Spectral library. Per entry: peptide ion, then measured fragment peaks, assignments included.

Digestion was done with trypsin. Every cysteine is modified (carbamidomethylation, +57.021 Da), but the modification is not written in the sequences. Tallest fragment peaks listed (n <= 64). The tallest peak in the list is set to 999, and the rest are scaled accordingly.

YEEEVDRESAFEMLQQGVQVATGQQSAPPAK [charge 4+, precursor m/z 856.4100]
242.1496 23 y5²⁺
243.1095 25
244.0925 60
257.1245 25 internal QQ
265.1180 86 a2
277.1183 54 internal FE
284.1584 204
293.1122 70 b2
297.1182 36
312.0494 77
315.2016 148 y3
330.0588 135
340.1887 32
357.1723 31
359.2393 70
368.1922 47
394.2459 69 y4-H2O
396.1883 71
410.0257 65
412.2551 999 y4
413.2112 27 internal QQGV
428.0366 202
454.2287 53
483.2932 50 y5
486.1908 122
508.0014 152
553.3012 36 y6-NH3
565.2188 24
570.3322 86 y6
599.2773 101
623.3164 29
625.7893 26
673.3636 54
681.3645 37 y7-NH3
742.8123 76 b12²⁺
802.4001 46
835.3633 26
851.3759 23
883.4700 129 y9
892.4017 151
931.4453 48
934.4312 55
984.5103 144 y10
991.4313 45
1005.4889 22
1050.4388 37 b8
1055.5403 176 y11
1064.4882 35
1131.5648 130
1136.5742 43
1136.9915 23
1137.4814 91 b9
1154.6191 37 y12
1192.5115 26
1208.5051 192 b10
1268.6219 78
1355.5734 94 b11
1484.6174 249 b12
1615.6569 72 b13
1728.7319 49 b14
1729.7607 25
1982.8835 79
2041.8925 57 b17
2091.9138 77
P(correct): 0.99

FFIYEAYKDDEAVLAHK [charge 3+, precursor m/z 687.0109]
143.1185 32
147.1130 95 y1
155.0814 29
156.0770 37
169.0972 27
171.1117 25
175.1191 109
199.1076 25
200.1397 62
201.0871 35
201.1238 98
207.1124 26
209.1035 106
213.1600 30
214.1190 176
225.0434 35
228.1343 54
229.1174 26
233.1644 72
239.0944 38
249.1592 175
265.1180 78
266.1613 183 y2-H2O
267.1487 999 a2
277.1549 81
284.1720 153 y2
293.1150 206
295.1443 451 b2
299.2076 50
312.0482 84
327.2011 97
330.0595 154
355.0688 62
355.2095 110 y3
357.0665 54
359.0276 301
359.2396 25
361.0256 228
364.1506 172 internal YEA
410.0260 165
428.0370 318
431.0852 39
468.2945 163 y4
508.0019 155
565.2455 78
638.3940 40 y6
644.8284 37 y11²⁺
680.3414 64 y12²⁺
696.4128 62
728.8715 31
749.3661 55
766.8429 59
767.4498 91 y7
777.3990 272
882.4603 60 y8
883.4437 86
969.4438 25
979.4888 57 y9-H2O
997.4932 307 y9
1056.4789 24
1125.5920 147 y10
1288.6530 60 y11
1369.6093 394
1451.7285 176
P(correct): 0.99

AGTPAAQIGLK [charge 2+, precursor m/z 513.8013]
72.0815 182
74.0609 295 imm. T
76.0012 26
84.0450 362 imm. Q-NH3
84.0815 282 imm. K-NH3
86.0970 778 imm. L/I
90.6240 31
94.2894 28
97.0290 79
101.0714 31 a2
102.0550 47
110.0718 304
113.0716 27
120.0811 64
125.0717 32
129.1024 300 y1-H2O
130.0865 171 y1-NH3
136.0621 999
136.0748 54
141.1022 225 internal PA-CO
147.1131 281 y1
153.1028 186
154.6552 27
159.0759 74 internal GT
169.0977 197 internal PA
175.0111 33
175.1186 29
181.0974 30
184.1089 80
185.0927 30
200.0498 35
230.1146 64 b3
245.2446 29
261.1237 39
299.1722 30 internal QIG
317.2180 165 y3
330.0607 35
353.6999 31
368.1955 88 internal PAAQ
430.3035 86 y4
629.3992 417 y6
648.6135 35
689.1368 38
700.4354 306 y7
797.4846 659 y8
P(correct): 0.99